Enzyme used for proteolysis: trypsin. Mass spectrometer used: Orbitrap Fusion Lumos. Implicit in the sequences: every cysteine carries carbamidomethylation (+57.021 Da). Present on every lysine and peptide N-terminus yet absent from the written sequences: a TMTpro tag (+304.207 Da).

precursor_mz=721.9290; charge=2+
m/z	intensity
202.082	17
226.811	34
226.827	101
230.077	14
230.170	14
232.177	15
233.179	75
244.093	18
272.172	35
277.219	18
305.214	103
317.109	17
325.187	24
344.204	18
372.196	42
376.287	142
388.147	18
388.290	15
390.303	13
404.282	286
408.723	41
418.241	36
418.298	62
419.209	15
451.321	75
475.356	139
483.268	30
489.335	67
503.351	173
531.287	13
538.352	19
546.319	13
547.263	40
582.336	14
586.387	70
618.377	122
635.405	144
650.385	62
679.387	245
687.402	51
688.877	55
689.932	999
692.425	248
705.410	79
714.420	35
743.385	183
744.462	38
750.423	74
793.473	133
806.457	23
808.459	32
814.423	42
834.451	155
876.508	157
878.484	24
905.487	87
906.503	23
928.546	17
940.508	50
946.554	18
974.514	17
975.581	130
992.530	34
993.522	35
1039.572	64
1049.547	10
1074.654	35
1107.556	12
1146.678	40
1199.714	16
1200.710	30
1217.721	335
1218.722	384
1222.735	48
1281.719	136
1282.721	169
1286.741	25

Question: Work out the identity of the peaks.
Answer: {"305.214": "whole tag", "376.287": "a1", "404.282": "b1", "451.321": "y1", "475.356": "a2", "503.351": "b2", "538.352": "y2", "586.387": "b3-CH4SO", "618.377": "y3-NH3", "635.405": "y3", "650.385": "b3", "689.932": "precursor-CH4SO++", "692.425": "y4", "793.473": "y5", "808.459": "b5", "876.508": "y6-CH4SO", "928.546": "b7-CH4SO", "940.508": "y6", "975.581": "y7-CH4SO", "992.530": "b7", "1039.572": "y7"}

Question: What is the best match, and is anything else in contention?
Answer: VVM(ox)TGPSK, 99%
Probable second peptide in the scan: LAESEASNDQAPVQM(ox)PR [z=3] - y2 272.172, y3 419.209, b2 489.335, y4 547.263, b4 705.410, y6 743.385, y7 814.423, b5 834.451, b6 905.487